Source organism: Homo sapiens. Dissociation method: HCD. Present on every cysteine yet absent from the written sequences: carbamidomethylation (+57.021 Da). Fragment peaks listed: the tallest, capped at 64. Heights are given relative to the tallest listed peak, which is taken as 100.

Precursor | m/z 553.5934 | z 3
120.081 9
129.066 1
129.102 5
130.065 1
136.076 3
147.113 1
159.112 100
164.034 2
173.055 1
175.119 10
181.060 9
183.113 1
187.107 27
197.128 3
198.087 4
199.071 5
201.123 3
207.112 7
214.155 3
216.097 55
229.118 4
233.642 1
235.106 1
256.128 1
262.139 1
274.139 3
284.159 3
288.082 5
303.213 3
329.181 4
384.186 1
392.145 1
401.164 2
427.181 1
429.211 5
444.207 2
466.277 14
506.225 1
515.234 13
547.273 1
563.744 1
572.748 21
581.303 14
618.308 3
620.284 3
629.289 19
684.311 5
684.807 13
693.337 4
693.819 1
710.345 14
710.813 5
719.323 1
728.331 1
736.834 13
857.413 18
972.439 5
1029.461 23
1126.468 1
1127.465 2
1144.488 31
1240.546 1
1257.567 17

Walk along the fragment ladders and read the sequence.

The neutral mass of the precursor (m/z 553.5934, 3+) is 1657.758 Da.

Take water plus a proton (19.018) as the start and read the y series from the C-terminus:
y1 175.119: +156.101 = R
y2 303.213: +128.094 = K
y3 466.277: +163.064 = Y
y4 581.303: +115.026 = D
y5 710.345: +129.042 = E
y6 857.413: +147.068 = F
y7 972.439: +115.026 = D
y8 1029.461: +57.022 = G
y9 1144.488: +115.027 = D
y10 1257.567: +113.079 = L/I
Going from the last y ion to the whole peptide (MH+): 401.20 = a gap of unknown composition

b-ion series, N-terminus onward, starting at 1.007 (a proton):
b2 187.107: +186.100 = possibly S + V (order not shown)
b3 274.139: +87.032 = S

Between the cleavages of b 274.139 and y 1257.567, by the precursor mass: 128.07 = Q

Reading, N- to C-terminus: (186.100 Da)SQLDGDFEDYKR (unresolved stretches are given as masses). Each L may be isoleucine.

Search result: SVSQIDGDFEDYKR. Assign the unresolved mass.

SV weighs 186.100, for the gap of 186.100.
The whole peptide comes to 1657.758 Da, against 1657.758 measured.

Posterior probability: 99%
Ion assignments:
175.12: y1
303.21: y2
466.28: y3
233.64: y3 2+
581.30: y4
710.35: y5
857.41: y6
429.21: y6 2+
972.44: y7
1029.46: y8
515.23: y8 2+
1144.49: y9
572.75: y9 2+
1257.57: y10
629.29: y10 2+
736.83: y12 2+
187.11: b2
274.14: b3
506.23: y8-H2O 2+
1126.47: y9-H2O
1127.47: y9-NH3
563.74: y9-H2O 2+
1240.55: y10-NH3
620.28: y10-H2O 2+
684.31: y11-H2O 2+
684.81: y11-NH3 2+
256.13: b3-H2O
384.19: b4-H2O
159.11: a2
173.06: int DG
198.09: int SQ-H2O
201.12: int ID-CO
216.10: int SQ
229.12: int ID
288.08: int DGD
329.18: int SQI
392.15: int DFE
401.16: int IDGD
444.21: int SQID
120.08: immonium F
136.08: immonium Y